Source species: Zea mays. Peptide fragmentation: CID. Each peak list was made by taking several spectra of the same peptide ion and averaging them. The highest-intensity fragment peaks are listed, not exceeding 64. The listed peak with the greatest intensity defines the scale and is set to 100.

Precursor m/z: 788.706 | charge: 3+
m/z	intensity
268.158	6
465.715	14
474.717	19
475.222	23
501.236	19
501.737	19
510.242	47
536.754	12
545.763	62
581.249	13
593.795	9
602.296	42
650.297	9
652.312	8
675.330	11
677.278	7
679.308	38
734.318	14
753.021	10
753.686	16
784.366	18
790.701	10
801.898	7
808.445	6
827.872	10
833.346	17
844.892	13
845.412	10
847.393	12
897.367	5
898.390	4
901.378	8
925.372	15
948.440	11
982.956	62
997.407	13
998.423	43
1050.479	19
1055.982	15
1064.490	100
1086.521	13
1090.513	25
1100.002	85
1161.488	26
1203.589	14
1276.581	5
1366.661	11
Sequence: GSGGHPSVPATAALYPHSYGGYAF (prob. 0.99)
Molecular formula: C109H150N28O32; Monoisotopic mass: 2363.0971 Da; Intensity explained: 71%
Peak annotations:
- 677.28: y6
- 901.38: y8
- 998.42: y9
- 1161.49: y10
- 581.25: y10^2+
- 679.31: b8
- 847.39: b10
- 948.44: b11
- 474.72: b11^2+
- 510.24: b12^2+
- 1090.51: b13
- 545.76: b13^2+
- 1203.59: b14
- 602.30: b14^2+
- 1366.66: b15
- 982.96: b21^2+
- 1064.49: b22^2+
- 1100.00: b23^2+
- 465.72: b11-18^2+
- 501.24: b12-18^2+
- 536.75: b13-18^2+
- 268.16: int(VPA)
- 501.74: b12-18^2+ M+1